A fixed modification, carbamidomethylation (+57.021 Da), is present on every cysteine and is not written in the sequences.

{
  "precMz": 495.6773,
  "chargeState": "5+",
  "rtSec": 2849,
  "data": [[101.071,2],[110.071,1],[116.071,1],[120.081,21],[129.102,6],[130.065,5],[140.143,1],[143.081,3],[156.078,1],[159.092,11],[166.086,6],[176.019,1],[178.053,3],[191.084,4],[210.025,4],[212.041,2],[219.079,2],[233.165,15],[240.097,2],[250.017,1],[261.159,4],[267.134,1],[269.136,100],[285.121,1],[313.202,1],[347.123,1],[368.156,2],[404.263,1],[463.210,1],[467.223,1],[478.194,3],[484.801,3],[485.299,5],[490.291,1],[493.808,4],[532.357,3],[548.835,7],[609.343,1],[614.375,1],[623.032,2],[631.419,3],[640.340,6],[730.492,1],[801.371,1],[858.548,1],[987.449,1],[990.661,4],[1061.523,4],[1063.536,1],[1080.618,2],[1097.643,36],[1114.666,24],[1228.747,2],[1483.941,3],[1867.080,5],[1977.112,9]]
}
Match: FISMEPKVEWIQQQVVKKRT
Estimated probability: 0.99
PTMs: none; Molecular formula: C113H184N30O30S; Precursor error: -0.6 ppm; Share of listed intensity explained: 49%; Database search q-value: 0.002; Organism: Homo sapiens; Order not fixed by the main ion series: F1-I2, S3-E5, P6-E9, K18-T20
Fragment matches:
- 404.26: y3
- 532.36: y4
- 631.42: y5
- 730.49: y6
- 858.55: y7
- 493.81: y8^2
- 1114.67: y9
- 614.38: y10^2
- 1867.08: y15
- 623.03: y15^3
- 261.16: b2
- 1061.52: b9
- 484.80: y8-H2O^2
- 485.30: y8-NH3^2
- 1097.64: y9-NH3
- 548.84: y9-H2O^2
- 233.17: a2
- 191.08: int. SM-CO
- 219.08: int. SM
- 640.34: int. PKVEW
- 101.07: imm. Q
- 120.08: imm. F
- 159.09: imm. W

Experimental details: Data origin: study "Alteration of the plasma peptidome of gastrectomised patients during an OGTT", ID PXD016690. The sample was sourced from Homo sapiens. Experimental condition: material: blood plasma; extract: acetonitrile precipitation and HLB solid-phase extraction (peptides). These are peptides measured without any protease digest. Instrument for these spectra: Q Exactive.